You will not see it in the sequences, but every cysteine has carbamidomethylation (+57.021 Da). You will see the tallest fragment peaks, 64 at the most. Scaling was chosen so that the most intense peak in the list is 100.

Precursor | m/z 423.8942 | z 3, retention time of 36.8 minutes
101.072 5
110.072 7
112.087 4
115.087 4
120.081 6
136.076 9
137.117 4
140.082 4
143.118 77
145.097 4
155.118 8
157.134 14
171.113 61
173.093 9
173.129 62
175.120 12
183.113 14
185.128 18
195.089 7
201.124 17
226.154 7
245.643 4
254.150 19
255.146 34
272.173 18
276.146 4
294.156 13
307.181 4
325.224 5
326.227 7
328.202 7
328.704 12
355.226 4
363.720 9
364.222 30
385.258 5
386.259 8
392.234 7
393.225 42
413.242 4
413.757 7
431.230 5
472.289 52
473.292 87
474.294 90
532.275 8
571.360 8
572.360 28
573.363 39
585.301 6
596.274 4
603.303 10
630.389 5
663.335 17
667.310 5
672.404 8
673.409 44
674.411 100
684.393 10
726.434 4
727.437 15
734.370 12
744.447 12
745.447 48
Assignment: HGVVPLATYM(+15.99)R(+10.01) (medium)
Measured neutral mass: 1268.661 Da
Peaks accounted for: 393.225 = b4, 185.128 = y1, 294.156 = b3, 136.076 = imm(Y), 532.275 = y4-CH4SO, 110.072 = imm(H), 195.089 = b2, 667.310 = y5, 431.230 = y3-CH4SO, 276.146 = b3-H2O, 245.643 = b5++, 596.274 = y4

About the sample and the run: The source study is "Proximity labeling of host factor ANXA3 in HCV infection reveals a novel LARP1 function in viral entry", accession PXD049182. Sample details: organism: Homo sapiens; hepatitis C virus; strain: Huh7.5; material: cell lysate streptavidin pull-down; extract: biotinylated proteins, streptavidin enrichment, in-gel trypsin digest. The peptides result from digestion with trypsin. The instrument was Q Exactive, and the fragmentation method was HCD.